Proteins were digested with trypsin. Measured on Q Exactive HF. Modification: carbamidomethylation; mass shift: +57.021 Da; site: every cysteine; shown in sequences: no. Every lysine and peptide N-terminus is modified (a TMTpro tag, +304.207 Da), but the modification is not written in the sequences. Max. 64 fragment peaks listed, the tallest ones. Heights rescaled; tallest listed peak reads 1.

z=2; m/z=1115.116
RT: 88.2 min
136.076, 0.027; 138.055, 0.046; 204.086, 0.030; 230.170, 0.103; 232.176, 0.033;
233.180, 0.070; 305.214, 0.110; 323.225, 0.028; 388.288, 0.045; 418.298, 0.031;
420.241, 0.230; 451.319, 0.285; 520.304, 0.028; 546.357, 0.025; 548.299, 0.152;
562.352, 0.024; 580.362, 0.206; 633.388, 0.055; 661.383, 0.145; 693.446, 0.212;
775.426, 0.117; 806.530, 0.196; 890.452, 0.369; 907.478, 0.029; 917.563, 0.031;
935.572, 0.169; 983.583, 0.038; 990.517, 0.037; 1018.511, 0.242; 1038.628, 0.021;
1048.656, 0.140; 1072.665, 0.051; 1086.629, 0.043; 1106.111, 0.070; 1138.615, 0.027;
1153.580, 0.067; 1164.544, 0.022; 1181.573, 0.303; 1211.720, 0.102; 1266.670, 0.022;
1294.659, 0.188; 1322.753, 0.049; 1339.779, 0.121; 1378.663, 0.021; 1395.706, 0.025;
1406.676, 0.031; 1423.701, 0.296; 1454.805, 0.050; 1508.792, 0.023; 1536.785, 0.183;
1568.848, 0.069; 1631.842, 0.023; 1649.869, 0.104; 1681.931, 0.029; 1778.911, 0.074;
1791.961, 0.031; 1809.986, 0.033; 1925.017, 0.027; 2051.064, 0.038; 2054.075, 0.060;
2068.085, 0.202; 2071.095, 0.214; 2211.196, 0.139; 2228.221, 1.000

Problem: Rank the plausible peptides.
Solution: DQLNDQYLELLEK
Probability correct: 99%
Competing matches: -

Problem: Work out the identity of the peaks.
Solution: y1+ = 451.319; y2+ = 580.362; y3+ = 693.446; y4+ = 806.530; y5+ = 935.572; y6+ = 1048.656; y7+ = 1211.720; y8+ = 1339.779; y9+ = 1454.805; y10+ = 1568.848; y11+ = 1681.931; y12+ = 1809.986; b1+ = 420.241; b2+ = 548.299; b3+ = 661.383; b4+ = 775.426; b5+ = 890.452; b6+ = 1018.511; b7+ = 1181.573; b8+ = 1294.659; b9+ = 1423.701; b10+ = 1536.785; b11+ = 1649.869; b12+ = 1778.911; y2-H2O+ = 562.352; y5-H2O+ = 917.563; y8-NH3+ = 1322.753; b7-NH3+ = 1164.544; b9-NH3+ = 1406.676; a2+ = 520.304; a3+ = 633.388; a6+ = 990.517; a7+ = 1153.580; a8+ = 1266.670; a9+ = 1395.706; a10+ = 1508.792; parent-H2O++ = 1106.111; immonium Y = 136.076; whole tag = 305.214

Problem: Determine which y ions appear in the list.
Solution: y1, y2, y3, y4, y5, y6, y7, y8, y9, y10, y11 and y12.

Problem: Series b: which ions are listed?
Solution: b1, b2, b3, b4, b5, b6, b7, b8, b9, b10, b11 and b12.

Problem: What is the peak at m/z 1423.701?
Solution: m/z 1423.701 is due to b9+, that is, the first 9 residues (DQLNDQYLE), charge 1+.

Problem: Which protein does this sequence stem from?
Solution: Coiled-coil domain-containing protein 93 (Ccdc93, Q5BJT7), residues 587 to 599.